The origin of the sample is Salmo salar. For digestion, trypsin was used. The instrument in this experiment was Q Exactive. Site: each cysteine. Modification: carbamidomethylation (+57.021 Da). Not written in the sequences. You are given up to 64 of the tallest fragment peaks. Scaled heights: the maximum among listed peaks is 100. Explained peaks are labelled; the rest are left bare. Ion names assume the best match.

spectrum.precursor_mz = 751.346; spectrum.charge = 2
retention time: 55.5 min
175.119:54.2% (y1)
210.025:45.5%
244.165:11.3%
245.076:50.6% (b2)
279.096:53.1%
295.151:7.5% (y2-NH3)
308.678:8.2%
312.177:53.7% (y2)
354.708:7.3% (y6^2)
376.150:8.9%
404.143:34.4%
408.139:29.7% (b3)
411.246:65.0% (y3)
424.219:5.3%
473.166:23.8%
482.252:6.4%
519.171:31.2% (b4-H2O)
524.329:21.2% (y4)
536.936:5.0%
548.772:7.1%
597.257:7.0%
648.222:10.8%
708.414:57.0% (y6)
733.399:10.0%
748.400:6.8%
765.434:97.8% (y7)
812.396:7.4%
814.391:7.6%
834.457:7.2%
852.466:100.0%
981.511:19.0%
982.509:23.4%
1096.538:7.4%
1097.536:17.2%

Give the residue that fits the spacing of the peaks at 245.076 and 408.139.
A residue mass of 163.063, that of tyrosine (Y), matches the observed gap of 163.063.

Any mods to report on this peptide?
No, none.

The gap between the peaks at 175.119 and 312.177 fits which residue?
The residue mass of histidine (H) is 137.059, which matches the gap of 137.058.

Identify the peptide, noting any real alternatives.
DEYEEAGPSIVHR (probable, 90%)